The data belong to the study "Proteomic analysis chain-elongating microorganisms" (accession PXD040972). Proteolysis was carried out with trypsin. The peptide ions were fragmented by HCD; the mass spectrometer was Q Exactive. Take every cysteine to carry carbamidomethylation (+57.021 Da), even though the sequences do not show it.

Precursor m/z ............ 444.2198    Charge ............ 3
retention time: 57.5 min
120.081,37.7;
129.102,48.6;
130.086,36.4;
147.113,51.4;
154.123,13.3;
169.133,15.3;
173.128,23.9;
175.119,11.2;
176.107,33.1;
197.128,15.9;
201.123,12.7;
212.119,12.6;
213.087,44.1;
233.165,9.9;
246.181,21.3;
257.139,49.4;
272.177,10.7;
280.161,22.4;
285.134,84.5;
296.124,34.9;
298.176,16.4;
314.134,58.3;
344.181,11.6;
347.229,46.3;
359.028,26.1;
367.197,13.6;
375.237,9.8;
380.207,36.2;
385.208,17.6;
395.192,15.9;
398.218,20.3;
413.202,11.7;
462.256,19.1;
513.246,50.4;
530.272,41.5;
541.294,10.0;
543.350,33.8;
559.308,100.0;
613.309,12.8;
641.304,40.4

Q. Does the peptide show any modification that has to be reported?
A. No.

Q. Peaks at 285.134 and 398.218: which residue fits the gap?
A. The match is leucine or isoleucine (L/I): gap 113.084, residue mass 113.084.

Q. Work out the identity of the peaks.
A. 147.113 y1 +K, 246.181 y2 +V, 347.229 y3 +T, 462.256 y4 +D, 559.308 y5 +P, 280.161 y5^2, 285.134 b2 +HF, 398.218 b3 +L, 513.246 b4 +D, 641.304 b5 +Q, 129.102 y1-H2O, 130.086 y1-NH3, 541.294 y5-H2O, 380.207 b3-H2O, 257.139 a2, 613.309 a5, 173.128 int(TV-CO), 201.123 int(TV), 213.087 int(PD), 296.124 int(PDT-H2O), 314.134 int(PDT), 413.202 int(PDTV), 120.081 imm(F)

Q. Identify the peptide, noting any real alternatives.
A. HFLDQMPDTVK - 99%

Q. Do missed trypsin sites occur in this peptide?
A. Count: 0.

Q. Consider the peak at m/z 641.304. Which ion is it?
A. You are looking at b5 at m/z 641.304, which corresponds to the first 5 residues (HFLDQ), charge 1+.